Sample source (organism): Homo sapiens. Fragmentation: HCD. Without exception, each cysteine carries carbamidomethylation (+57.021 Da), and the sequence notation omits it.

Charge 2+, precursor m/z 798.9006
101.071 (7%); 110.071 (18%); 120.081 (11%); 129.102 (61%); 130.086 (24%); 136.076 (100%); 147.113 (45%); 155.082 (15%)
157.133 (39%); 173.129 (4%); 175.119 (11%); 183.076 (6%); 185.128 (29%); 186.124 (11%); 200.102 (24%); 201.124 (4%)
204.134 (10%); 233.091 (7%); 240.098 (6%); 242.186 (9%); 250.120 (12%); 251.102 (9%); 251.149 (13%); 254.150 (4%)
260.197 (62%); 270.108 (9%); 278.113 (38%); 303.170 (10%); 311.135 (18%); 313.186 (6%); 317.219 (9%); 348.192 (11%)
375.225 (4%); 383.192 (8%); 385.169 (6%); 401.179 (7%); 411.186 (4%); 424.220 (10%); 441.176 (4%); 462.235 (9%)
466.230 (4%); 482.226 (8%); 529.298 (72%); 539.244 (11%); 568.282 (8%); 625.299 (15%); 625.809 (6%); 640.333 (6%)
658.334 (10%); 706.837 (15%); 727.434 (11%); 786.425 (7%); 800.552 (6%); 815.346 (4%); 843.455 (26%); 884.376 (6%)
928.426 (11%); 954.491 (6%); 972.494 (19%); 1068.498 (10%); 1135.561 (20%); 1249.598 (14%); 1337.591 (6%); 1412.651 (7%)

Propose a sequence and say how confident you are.
1) ALYNYEGKEPGDLK - 0.99

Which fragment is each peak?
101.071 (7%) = ?; 110.071 (18%) = ?; 120.081 (11%) = ?; 129.102 (61%) = y1-H2O; 130.086 (24%) = y1-NH3; 136.076 (100%) = Imm-Y; 147.113 (45%) = y1; 155.082 (15%) = int(PG)
157.133 (39%) = a2; 173.129 (4%) = ?; 175.119 (11%) = ?; 183.076 (6%) = ?; 185.128 (29%) = b2; 186.124 (11%) = int(GK); 200.102 (24%) = ?; 201.124 (4%) = ?
204.134 (10%) = ?; 233.091 (7%) = ?; 240.098 (6%) = ?; 242.186 (9%) = y2-H2O; 250.120 (12%) = int(YN-CO); 251.102 (9%) = ?; 251.149 (13%) = ?; 254.150 (4%) = ?
260.197 (62%) = y2; 270.108 (9%) = int(PGD); 278.113 (38%) = int(YN); 303.170 (10%) = ?; 311.135 (18%) = ?; 313.186 (6%) = ?; 317.219 (9%) = ?; 348.192 (11%) = b3
375.225 (4%) = y3; 383.192 (8%) = int(PGDL); 385.169 (6%) = ?; 401.179 (7%) = ?; 411.186 (4%) = ?; 424.220 (10%) = ?; 441.176 (4%) = int(YNY); 462.235 (9%) = b4
466.230 (4%) = ?; 482.226 (8%) = ?; 529.298 (72%) = y5; 539.244 (11%) = ?; 568.282 (8%) = y10++; 625.299 (15%) = b5; 625.809 (6%) = ?; 640.333 (6%) = y6-H2O
658.334 (10%) = y6; 706.837 (15%) = y12++; 727.434 (11%) = ?; 786.425 (7%) = y7; 800.552 (6%) = ?; 815.346 (4%) = ?; 843.455 (26%) = y8; 884.376 (6%) = ?
928.426 (11%) = ?; 954.491 (6%) = y9-H2O; 972.494 (19%) = y9; 1068.498 (10%) = b9; 1135.561 (20%) = y10; 1249.598 (14%) = y11; 1337.591 (6%) = b12; 1412.651 (7%) = y12